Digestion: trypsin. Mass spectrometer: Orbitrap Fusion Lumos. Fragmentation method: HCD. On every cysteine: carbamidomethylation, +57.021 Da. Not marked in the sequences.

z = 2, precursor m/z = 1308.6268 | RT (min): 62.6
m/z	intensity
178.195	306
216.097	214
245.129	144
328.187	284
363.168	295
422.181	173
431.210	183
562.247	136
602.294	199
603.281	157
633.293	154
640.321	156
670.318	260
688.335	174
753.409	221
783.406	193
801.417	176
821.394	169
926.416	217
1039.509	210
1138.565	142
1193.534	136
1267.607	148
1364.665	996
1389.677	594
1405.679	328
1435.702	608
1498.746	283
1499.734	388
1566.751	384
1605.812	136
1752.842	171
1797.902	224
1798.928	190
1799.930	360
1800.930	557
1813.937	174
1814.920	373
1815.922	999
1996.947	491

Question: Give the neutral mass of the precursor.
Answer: The value is 2615.239 Da, the product of (m/z − 1.00728) and 2.

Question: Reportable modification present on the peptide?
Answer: Nope.

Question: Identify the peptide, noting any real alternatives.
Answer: NTFVGTPFWMAPEVIQQSAYDSK (0.99)

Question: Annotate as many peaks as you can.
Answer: y8 at 926.416; y9 +I at 1039.509; y10 +V at 1138.565; y11 +E at 1267.607; y12 +P at 1364.665; y13 +A at 1435.702; y14 +M at 1566.751; y15 +W at 1752.842; y17 +PF at 1996.947; b2 +NT at 216.097; b3 +F at 363.168; b6-H2O at 602.294; b6-NH3 at 603.281; internal PFW at 431.210; internal PFWM at 562.247

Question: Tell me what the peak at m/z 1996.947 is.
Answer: The peak at m/z 1996.947 is the ion y17, which here means the last 17 residues (PFWMAPEVIQQSAYDSK), charge 1+.

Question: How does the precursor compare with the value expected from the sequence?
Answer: The calculated m/z is 1308.6256, so the error is +0.9 ppm.

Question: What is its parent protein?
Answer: Serine/threonine-protein kinase 26 (STK26, Q9P289), residues 177 to 199.

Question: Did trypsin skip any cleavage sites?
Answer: No, none.